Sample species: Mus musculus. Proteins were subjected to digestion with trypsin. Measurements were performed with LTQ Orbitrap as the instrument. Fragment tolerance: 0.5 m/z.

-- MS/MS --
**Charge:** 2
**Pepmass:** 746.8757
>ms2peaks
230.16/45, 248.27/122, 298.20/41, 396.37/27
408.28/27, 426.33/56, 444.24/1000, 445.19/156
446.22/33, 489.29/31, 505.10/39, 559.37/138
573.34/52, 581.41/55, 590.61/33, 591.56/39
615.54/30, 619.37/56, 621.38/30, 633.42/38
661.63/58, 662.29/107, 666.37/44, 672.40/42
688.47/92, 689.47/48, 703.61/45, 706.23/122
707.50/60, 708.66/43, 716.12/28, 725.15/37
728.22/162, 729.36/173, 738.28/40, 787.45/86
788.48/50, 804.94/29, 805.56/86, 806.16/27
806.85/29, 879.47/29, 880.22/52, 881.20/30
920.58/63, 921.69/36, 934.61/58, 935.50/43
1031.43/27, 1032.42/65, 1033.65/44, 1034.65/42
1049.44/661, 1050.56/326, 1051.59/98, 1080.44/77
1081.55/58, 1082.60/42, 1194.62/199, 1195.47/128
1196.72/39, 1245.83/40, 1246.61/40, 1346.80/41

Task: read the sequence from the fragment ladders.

Precursor m/z 746.8757 at 2+ works out to 1491.737 Da neutral mass.

y series (read from the C-terminus; start 19.018, water plus a proton):
y2 248.27: +229.25 = a gap (could be D + N, or K/Q + T, in either order)
y4 444.24: +195.97 = a gap (could be P + V, in either order)
y5 559.37: +115.13 = D
y6 706.23: +146.86 = F
y7 805.56: +99.33 = V
y8 920.58: +115.02 = D
y9 1080.44: +159.86 = C(+57.02)
y10 1194.62: +114.18 = N
Going from the last y ion to the whole peptide (MH+): 298.12 = a gap of unknown composition

From a start of one proton (1.007), the b ions read from the N-terminal end:
b(n) 573.34: +572.33 = a gap of unknown composition
b(n) 688.47: +115.13 = D
b(n) 787.45: +98.98 = V
b(n) 934.61: +147.16 = F
b(n) 1049.44: +114.83 = D
b(n) 1245.83: +196.39 = a gap (could be P + V, in either order)
b(n) 1346.80: +100.97 = T
MH+ minus water minus the last b ion: 127.93 = K/Q

So far the sequence reads <gap 298.12>NC[+57.0215]DVFD<gap 196.39>T(K/Q), with masses in place of the unread parts.

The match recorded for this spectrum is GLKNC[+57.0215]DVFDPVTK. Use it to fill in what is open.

298.12 Da is GLK, whose residues add up to 298.200.
196.39 Da is PV, whose residues add up to 196.121.
Its calculated mass is 1491.739 Da, and the precursor gives 1491.737.

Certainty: secure, 99%
Assigned peaks:
y2-H2O: 230.16
y2: 248.27
b4-NH3: 396.37
y4-H2O: 426.33
y4: 444.24
y4 isotope: 445.19
y5: 559.37
b5: 573.34
y11++: 662.29
b6: 688.47
y6: 706.23
b7: 787.45
y7: 805.56
y8: 920.58
y8 isotope: 921.69
b8: 934.61
b8 isotope: 935.50
b9-H2O: 1031.43
b9-NH3: 1032.42
b9: 1049.44
b9 isotope: 1050.56
y9: 1080.44
y9 isotope: 1081.55
y10: 1194.62
y10 isotope: 1195.47
b11: 1245.83
b12: 1346.80